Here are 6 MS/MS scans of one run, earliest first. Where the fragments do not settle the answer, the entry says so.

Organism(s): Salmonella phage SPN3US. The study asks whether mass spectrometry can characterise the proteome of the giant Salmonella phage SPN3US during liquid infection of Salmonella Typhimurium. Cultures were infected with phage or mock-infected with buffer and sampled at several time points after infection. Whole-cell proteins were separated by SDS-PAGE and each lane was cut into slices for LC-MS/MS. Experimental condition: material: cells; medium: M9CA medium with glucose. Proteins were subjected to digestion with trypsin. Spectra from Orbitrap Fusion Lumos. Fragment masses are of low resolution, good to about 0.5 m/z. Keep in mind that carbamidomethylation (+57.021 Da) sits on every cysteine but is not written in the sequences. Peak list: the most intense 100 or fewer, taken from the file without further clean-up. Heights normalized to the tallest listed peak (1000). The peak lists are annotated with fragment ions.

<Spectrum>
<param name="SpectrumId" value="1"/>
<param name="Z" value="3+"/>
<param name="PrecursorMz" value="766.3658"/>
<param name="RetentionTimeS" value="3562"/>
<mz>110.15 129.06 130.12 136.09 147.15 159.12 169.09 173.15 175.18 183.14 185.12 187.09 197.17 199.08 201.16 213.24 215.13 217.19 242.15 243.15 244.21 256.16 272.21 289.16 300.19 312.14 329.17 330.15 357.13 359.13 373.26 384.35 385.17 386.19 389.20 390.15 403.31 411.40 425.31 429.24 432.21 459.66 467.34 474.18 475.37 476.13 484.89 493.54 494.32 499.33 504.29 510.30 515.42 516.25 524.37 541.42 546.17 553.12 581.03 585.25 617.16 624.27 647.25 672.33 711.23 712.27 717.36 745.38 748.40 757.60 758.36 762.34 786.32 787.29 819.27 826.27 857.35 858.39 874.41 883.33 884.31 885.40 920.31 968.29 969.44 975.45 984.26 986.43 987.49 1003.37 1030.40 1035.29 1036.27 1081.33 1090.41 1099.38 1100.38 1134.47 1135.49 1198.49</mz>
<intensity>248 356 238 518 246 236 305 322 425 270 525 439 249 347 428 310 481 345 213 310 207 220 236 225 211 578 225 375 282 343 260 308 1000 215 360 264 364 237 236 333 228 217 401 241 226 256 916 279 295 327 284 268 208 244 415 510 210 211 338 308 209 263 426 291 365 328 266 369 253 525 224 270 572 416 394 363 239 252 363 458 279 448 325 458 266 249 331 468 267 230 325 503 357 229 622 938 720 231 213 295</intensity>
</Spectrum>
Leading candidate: unknown

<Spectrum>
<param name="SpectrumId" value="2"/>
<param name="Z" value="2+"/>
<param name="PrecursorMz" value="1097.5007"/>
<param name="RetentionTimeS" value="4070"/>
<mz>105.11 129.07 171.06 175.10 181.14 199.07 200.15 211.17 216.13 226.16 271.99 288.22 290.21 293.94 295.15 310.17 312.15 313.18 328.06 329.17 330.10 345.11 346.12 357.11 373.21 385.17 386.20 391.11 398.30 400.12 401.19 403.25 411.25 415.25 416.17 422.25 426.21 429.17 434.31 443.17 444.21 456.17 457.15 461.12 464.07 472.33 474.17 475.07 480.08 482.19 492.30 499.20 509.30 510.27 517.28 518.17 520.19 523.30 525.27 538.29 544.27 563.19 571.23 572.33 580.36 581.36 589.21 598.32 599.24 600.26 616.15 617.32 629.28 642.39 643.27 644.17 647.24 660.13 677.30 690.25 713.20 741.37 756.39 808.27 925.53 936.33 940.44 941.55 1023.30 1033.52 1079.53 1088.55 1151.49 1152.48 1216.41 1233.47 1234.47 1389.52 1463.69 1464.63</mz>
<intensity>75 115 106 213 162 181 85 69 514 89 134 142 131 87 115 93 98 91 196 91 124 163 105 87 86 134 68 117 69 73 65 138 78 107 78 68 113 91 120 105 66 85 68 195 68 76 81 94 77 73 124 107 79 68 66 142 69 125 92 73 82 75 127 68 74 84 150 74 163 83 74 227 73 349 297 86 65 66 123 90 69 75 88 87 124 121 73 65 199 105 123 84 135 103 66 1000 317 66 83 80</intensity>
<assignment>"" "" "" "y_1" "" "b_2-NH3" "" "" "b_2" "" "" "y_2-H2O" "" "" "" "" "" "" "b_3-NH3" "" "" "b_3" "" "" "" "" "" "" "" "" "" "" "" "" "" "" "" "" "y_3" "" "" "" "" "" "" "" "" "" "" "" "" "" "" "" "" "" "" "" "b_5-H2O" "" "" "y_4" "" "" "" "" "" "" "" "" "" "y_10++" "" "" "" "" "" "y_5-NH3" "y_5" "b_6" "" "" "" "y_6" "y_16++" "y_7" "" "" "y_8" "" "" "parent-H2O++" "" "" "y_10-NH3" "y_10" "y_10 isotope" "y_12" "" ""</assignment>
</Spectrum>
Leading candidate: SQEPTFN(+0.98)GVPLSQMNEQMR
Reliability: 95%
Theoretical neutral mass: 2192.9831 Da | Organism: Salmonella phage

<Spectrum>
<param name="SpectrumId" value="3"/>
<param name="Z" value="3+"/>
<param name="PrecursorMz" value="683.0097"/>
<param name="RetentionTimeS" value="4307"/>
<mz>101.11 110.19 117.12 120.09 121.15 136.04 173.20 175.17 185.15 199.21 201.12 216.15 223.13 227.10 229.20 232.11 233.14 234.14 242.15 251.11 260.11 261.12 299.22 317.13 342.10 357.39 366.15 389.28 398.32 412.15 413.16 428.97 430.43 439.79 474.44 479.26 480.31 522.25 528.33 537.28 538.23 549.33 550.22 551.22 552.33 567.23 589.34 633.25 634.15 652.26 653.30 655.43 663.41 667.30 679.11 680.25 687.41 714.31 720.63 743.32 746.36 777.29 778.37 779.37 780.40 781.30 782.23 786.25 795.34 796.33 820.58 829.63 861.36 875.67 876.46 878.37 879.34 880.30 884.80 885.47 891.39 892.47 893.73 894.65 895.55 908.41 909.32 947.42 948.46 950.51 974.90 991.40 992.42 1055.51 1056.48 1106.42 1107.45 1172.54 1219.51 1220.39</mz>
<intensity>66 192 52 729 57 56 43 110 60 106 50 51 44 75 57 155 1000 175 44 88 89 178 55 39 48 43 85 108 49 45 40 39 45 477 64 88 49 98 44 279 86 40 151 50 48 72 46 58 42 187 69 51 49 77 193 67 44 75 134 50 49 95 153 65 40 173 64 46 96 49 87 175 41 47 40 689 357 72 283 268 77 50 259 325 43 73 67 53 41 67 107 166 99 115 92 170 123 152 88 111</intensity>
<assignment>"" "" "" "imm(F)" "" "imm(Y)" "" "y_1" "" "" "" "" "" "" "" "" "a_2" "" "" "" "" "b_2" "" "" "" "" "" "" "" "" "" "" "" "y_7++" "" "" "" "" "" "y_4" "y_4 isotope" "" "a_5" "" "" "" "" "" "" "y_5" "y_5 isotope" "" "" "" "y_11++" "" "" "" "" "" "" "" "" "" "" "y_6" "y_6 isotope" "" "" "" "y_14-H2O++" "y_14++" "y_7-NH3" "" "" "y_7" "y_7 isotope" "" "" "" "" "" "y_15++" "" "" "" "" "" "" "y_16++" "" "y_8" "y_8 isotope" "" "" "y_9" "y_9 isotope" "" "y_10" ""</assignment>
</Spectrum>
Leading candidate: FIQ(+0.98)STLHLDIPEDYQAR
Reliability: 35%
Close rivals: FIQSTLHLDIPEDYQAR with an M+1 precursor, 15%; another sequence or form, 50%
Either deamidation, or the instrument picked a heavier isotope.

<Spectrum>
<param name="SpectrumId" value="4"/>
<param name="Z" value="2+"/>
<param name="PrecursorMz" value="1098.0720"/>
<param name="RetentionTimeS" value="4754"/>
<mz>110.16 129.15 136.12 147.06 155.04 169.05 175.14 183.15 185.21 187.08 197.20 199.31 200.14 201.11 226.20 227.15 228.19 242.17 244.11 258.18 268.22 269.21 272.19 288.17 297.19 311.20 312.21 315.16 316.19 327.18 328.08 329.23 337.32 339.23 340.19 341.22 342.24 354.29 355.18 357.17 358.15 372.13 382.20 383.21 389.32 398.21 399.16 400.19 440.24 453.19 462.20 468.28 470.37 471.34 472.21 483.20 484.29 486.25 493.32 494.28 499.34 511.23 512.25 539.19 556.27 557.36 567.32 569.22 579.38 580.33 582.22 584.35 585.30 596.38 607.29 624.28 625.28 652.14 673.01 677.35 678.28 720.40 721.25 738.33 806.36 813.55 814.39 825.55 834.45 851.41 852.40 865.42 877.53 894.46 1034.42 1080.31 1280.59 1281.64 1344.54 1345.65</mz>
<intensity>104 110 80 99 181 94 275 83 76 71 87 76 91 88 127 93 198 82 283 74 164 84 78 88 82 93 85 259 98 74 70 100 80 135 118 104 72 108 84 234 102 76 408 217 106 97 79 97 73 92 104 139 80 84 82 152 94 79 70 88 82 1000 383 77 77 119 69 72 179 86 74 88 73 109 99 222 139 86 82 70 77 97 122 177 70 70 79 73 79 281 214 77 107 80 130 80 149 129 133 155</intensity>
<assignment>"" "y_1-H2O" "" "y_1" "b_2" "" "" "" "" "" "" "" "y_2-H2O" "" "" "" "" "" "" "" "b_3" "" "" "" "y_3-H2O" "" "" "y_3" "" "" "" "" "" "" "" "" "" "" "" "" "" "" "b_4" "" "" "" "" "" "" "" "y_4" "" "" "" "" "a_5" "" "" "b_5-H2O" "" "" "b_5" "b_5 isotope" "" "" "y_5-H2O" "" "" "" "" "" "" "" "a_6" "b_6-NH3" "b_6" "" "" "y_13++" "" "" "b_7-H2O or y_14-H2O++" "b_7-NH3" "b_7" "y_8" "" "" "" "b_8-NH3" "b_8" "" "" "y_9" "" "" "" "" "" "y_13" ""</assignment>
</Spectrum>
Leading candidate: (+26.02)-AGLNEINLPELQAGSSIM(+15.99)PAK
Reliability: 85%
Close rivals: another sequence or form, 15%
Theoretical neutral mass: 2194.1304 Da

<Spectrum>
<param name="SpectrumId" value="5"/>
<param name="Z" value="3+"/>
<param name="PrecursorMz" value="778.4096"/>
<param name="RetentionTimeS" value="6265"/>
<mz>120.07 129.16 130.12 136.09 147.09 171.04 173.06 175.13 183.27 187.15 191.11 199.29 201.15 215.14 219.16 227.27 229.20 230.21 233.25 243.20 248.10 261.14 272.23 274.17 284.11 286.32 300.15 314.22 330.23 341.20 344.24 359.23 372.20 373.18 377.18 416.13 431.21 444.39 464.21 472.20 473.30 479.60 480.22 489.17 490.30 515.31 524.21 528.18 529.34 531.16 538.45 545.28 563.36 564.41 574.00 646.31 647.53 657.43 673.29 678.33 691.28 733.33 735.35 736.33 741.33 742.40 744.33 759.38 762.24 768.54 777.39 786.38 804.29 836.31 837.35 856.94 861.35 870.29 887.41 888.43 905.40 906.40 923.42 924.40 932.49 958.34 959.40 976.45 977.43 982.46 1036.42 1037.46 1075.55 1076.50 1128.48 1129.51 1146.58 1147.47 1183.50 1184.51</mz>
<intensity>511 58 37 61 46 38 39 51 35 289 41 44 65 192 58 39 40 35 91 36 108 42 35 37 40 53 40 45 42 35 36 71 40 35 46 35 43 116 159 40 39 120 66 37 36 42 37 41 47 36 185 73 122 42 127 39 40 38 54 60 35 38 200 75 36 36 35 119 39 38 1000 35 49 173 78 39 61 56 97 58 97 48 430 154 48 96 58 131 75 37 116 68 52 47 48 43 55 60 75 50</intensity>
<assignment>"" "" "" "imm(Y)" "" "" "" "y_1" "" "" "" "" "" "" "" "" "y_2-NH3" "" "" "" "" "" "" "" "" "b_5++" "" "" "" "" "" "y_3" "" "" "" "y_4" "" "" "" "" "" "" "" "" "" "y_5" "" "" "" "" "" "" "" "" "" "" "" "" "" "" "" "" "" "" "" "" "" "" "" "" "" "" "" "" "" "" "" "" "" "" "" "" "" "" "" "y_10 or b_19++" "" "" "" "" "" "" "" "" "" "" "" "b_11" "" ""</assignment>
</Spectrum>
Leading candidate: VRLMAGYDGIAPEVAASDVGIAR with an M+2 precursor
Reliability: 95%
Theoretical neutral mass: 2330.2053 Da

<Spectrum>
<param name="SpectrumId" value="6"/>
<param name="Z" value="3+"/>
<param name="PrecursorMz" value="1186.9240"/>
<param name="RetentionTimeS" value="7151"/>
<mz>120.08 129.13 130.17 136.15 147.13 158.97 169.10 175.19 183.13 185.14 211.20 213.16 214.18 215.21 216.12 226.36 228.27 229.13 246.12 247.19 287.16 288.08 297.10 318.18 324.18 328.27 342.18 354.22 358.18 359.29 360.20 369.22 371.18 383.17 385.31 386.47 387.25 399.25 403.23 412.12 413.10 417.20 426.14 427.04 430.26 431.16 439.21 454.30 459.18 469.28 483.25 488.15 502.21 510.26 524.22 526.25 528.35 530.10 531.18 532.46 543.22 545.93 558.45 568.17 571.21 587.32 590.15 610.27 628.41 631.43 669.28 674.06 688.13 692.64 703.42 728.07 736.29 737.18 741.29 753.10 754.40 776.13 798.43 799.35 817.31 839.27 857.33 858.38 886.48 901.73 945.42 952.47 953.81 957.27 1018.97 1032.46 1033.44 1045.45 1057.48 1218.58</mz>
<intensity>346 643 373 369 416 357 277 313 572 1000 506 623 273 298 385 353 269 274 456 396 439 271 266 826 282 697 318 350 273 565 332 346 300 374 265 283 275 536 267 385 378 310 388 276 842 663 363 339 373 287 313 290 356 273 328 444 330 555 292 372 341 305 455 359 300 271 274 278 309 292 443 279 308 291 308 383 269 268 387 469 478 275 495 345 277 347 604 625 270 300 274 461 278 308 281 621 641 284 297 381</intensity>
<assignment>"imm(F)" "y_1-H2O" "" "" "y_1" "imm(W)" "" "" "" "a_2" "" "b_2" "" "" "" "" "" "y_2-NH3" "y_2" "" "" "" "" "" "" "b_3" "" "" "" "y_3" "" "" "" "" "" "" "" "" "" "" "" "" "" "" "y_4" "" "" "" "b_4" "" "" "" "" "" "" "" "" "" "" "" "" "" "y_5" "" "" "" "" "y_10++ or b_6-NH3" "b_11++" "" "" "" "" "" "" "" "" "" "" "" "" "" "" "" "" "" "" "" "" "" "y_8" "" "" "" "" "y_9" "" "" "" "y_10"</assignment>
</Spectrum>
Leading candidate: LVDMAPDELRDIFAPLIDENAWSEEEQAIVK with an M+2 precursor
Reliability: 90%
Theoretical neutral mass: 3555.7443 Da